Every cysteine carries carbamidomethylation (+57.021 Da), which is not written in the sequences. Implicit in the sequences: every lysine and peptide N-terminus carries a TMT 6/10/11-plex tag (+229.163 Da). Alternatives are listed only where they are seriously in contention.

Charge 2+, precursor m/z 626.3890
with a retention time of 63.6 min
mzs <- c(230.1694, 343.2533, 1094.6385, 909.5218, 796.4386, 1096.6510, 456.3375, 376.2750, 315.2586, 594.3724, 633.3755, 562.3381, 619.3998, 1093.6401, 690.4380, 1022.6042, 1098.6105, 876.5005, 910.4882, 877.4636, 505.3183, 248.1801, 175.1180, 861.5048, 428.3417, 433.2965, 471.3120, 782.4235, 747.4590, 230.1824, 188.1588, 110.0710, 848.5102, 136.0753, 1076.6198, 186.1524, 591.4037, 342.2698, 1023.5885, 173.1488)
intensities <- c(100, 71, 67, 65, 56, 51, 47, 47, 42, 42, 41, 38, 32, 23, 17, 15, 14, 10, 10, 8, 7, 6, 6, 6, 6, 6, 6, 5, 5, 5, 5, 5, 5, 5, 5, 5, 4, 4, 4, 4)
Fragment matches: 136.0753 is imm. Y, 230.1694 is intact tag, 315.2586 is a1+, 343.2533 is b1+, 376.2750 is y1+, 428.3417 is a2+, 456.3375 is b2+, 505.3183 is y2+, 562.3381 is y3+, 591.4037 is a3+, 619.3998 is b3+, 633.3755 is y4+, 690.4380 is b4+, 747.4590 is b5+, 796.4386 is y5+, 848.5102 is a6+, 876.5005 is b6+, 909.5218 is y6+
ID: IIYAGEK (confidence 0.99)
Calculated monoisotopic mass: 1250.7640 Da; Intensity explained: 67%; Cleavages seen: 6 of 6; From protein: Enoyl-CoA hydratase, mitochondrial (A0ABI7X9J1); Organism: Felis catus; Measured neutral mass: 1250.763 Da

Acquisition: organism=Felis catus. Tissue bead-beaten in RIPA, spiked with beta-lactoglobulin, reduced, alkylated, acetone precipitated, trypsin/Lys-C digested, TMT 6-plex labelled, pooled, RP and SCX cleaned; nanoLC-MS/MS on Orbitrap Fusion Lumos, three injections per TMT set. Conditions of this sample: material: kidney cortex. Protein cleavage by trypsin. The instrument in this experiment was Orbitrap Fusion Lumos.